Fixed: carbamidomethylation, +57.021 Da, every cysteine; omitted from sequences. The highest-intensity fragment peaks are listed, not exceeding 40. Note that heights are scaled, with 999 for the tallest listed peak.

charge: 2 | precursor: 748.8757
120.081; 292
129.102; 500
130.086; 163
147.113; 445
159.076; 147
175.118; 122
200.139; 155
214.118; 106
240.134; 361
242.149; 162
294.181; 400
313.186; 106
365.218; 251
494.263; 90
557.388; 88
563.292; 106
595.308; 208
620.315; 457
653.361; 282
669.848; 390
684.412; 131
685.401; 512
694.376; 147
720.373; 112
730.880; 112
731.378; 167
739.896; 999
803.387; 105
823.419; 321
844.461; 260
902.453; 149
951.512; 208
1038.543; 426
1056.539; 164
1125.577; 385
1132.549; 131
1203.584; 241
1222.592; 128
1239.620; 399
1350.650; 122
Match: GTVNSSKEVTEAFK
Conf.: 90%
Molecular formula: C64H105N17O24
Error: -10.0 ppm
Matched intensity: 68%
Protein: L-arabinose isomerase (araA, A0A139LS01)
Location: 52-65
Taxon: Bacteroides intestinalis
Observed mass: 1495.737 Da
Peak labels: 147.113 (y1), 294.181 (y2), 365.218 (y3), 494.263 (y4), 595.308 (y5), 694.376 (y6), 823.419 (y7), 951.512 (y8), 1038.543 (y9), 1125.577 (y10), 563.292 (y10^2+), 1239.620 (y11), 620.315 (y11^2+), 669.848 (y12^2+), 720.373 (y13^2+), 159.076 (b2), 803.387 (b8), 902.453 (b9), 1132.549 (b11), 1203.584 (b12), 1350.650 (b13), 129.102 (y1-18), 130.086 (y1-17), 1222.592 (y11-17), 240.134 (b3-18), 214.118 (int VN), 120.081 (imm. F)

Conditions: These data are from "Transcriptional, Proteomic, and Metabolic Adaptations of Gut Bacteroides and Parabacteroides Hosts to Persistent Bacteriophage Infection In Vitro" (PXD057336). The peptides result from digestion with trypsin. Acquisition: HCD on Orbitrap Exploris 480.